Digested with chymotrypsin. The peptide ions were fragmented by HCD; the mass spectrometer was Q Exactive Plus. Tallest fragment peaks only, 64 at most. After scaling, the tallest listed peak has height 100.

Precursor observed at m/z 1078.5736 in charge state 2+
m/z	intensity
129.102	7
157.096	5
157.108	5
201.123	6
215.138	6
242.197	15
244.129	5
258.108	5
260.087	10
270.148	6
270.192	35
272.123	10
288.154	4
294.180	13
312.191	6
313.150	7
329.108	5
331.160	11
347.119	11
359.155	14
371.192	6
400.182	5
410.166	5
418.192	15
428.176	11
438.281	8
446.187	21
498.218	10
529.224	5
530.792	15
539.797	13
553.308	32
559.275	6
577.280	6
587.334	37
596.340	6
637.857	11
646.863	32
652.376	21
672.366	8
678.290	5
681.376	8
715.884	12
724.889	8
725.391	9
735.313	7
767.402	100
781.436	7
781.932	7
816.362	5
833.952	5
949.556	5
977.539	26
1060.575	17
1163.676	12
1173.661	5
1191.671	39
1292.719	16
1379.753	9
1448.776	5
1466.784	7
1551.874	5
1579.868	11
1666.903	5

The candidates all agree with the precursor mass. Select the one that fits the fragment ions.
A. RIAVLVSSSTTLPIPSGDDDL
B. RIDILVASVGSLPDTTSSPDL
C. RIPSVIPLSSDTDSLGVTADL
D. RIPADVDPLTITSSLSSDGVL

D

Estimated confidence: very high
Labelled peaks: y6 at 577.280; b2 at 270.192; b4 at 438.281; b5 at 553.308; b6 at 652.376; b7 at 767.402; b9 at 977.539; b10(2+) at 539.797; b11 at 1191.671; b11(2+) at 596.340; b12 at 1292.719; b12(2+) at 646.863; b13 at 1379.753; b14 at 1466.784; b15 at 1579.868; b16 at 1666.903; b16(2+) at 833.952; y6-H2O at 559.275; b10-H2O at 1060.575; b10-H2O(2+) at 530.792; b11-H2O at 1173.661; b11-H2O(2+) at 587.334; b12-H2O(2+) at 637.857; b13-H2O(2+) at 681.376; b14-H2O at 1448.776; b14-H2O(2+) at 724.889; b15-H2O(2+) at 781.436; a2 at 242.197; a11 at 1163.676; a15 at 1551.874; internal-GV-CO at 129.102; internal-GV at 157.096; internal-SL at 201.123; internal-LT at 215.138; internal-SDG at 260.087; internal-DGV at 272.123; internal-SSL at 288.154; internal-PLT-H2O at 294.180; internal-PLT at 312.191; internal-SSDG at 347.119; internal-SDGV at 359.155; internal-PADVD at 498.218; b14-H2O(2+) M+1 at 725.391; b15-H2O(2+) M+1 at 781.932